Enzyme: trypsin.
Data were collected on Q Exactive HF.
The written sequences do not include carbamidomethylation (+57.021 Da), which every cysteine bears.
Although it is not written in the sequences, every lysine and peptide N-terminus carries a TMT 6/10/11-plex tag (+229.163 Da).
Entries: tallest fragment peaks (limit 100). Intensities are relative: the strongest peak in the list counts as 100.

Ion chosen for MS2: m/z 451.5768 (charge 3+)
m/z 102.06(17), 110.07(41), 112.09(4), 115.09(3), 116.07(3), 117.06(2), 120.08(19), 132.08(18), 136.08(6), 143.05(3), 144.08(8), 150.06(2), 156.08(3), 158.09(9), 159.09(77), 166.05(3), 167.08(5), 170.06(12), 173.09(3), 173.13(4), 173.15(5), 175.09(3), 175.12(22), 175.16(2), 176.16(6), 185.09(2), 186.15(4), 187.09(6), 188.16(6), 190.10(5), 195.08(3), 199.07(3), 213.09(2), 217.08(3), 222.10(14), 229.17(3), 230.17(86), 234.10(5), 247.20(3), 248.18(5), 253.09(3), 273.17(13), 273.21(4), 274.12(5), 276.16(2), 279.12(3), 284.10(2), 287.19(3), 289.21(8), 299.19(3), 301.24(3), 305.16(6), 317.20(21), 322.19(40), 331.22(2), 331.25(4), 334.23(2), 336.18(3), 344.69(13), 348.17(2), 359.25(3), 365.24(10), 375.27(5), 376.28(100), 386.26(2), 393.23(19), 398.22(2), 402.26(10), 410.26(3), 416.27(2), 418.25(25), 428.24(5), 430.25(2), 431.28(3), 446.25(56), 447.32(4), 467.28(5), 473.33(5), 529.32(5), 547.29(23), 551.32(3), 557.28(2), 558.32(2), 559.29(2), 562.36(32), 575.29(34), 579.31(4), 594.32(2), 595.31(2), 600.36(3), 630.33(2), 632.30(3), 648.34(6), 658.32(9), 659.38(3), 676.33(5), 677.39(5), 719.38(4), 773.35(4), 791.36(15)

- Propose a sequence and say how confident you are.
  1. SEETDWK: secure, 99%

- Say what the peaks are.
  102.06 (immonium E), 159.09 (immonium W), 199.07 (int TD-H2O), 217.08 (int TD), 230.17 (whole tag), 273.17 (y2-NH3(2+)), 289.21 (a1), 317.20 (b1), 359.25 (y1-NH3), 376.28 (y1), 418.25 (a2), 428.24 (b2-H2O), 446.25 (b2), 547.29 (a3), 557.28 (b3-H2O), 562.36 (y2), 575.29 (b3), 648.34 (a4), 658.32 (b4-H2O), 676.33 (b4), 677.39 (y3), 773.35 (b5-H2O), 791.36 (b5)

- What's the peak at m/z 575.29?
  Assignment for m/z 575.29: b3, i.e. the first 3 residues (SEE), charge 1+.

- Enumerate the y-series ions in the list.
  y1, y2 and y3.